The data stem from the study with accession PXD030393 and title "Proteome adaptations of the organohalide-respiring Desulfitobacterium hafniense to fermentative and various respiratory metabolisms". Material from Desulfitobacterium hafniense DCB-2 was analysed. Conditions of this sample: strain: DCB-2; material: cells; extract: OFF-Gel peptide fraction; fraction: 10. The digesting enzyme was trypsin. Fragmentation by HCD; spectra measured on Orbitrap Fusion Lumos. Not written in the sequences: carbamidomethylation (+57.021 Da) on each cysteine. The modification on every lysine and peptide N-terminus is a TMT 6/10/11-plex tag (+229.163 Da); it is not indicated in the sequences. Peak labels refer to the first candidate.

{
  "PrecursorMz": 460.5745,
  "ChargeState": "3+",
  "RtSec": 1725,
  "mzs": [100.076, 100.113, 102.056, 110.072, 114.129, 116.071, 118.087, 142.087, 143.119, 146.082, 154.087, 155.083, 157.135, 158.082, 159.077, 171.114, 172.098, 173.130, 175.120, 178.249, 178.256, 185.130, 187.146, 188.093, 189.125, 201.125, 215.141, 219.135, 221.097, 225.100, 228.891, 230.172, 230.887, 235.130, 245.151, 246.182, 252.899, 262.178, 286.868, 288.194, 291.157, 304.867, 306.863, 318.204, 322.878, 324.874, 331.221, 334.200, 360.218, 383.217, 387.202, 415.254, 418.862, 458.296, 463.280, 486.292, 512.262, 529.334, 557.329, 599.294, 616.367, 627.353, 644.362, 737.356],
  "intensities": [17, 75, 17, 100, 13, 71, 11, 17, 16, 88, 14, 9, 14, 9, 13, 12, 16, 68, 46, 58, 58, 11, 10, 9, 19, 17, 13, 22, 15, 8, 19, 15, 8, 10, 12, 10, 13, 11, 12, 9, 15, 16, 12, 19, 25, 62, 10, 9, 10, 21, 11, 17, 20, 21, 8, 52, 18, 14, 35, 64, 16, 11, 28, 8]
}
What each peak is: imm. E at 102.056; imm. H at 110.072; y1 at 175.120; intact tag at 230.172; y3 at 383.217; b3 at 415.254; a4 at 458.296; b4 at 486.292; y4 at 512.262; a5 at 529.334; b5 at 557.329; y5 at 599.294; a6 at 616.367; b6 at 644.362
Best hit: AGGAASHSEHAR (almost certain)
Modifications: only the fixed ones; Elemental formula: C53[13C]4H91N20[15N]O19; Precursor mass error: +8.1 ppm; Backbone bonds with an ion: 8 of 11; Measured neutral mass: 1378.702 Da; Order taken from the database: A1-G3, H10-A11